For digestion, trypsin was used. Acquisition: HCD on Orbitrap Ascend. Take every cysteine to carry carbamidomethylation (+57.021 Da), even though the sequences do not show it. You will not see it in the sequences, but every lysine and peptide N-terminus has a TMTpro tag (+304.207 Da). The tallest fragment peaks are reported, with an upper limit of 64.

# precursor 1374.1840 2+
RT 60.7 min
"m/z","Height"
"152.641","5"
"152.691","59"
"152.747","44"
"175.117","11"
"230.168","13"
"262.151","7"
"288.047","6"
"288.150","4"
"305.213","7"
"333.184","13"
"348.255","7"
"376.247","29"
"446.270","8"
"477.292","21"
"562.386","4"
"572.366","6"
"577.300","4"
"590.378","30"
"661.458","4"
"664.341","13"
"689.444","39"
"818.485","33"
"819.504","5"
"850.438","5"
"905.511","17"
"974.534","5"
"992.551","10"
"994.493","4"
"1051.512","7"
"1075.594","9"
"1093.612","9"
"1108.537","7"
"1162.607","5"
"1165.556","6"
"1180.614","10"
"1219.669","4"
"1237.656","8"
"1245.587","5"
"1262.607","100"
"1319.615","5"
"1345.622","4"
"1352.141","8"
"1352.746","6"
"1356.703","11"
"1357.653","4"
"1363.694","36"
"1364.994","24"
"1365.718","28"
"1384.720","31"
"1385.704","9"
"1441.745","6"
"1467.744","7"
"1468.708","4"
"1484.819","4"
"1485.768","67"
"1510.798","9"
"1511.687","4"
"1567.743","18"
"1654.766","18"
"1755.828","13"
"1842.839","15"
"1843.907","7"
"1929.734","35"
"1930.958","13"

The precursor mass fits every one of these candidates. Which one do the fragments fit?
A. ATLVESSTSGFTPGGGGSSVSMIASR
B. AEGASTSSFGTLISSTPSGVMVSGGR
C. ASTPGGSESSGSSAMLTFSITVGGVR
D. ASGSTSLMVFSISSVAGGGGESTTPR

A
Ion types: b and y; matched: 26 for A, 2 for B, 3 for C and 4 for D.

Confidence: near certain, 99%
Fragment matches: {"y1": 175.12, "y2": 262.15, "intact tag": 305.21, "y3": 333.18, "a1": 348.26, "b1": 376.25, "y4": 446.27, "b2": 477.29, "a3": 562.39, "b3-H2O": 572.37, "y5": 577.30, "b3": 590.38, "y6": 664.34, "b4": 689.44, "b5": 818.49, "y8": 850.44, "b6": 905.51, "b7-H2O": 974.53, "b7": 992.55, "y10": 994.49, "y11": 1051.51, "b8-H2O": 1075.59, "b8": 1093.61, "y12": 1108.54, "b9-H2O": 1162.61, "y13": 1165.56, "b9": 1180.61, "b10": 1237.66, "y14-NH3": 1245.59, "y14": 1262.61, "y15-H2O": 1345.62, "b11": 1384.72, "b12-H2O": 1467.74, "b12": 1485.77, "y17": 1567.74, "y18": 1654.77, "y19": 1755.83, "y20": 1842.84}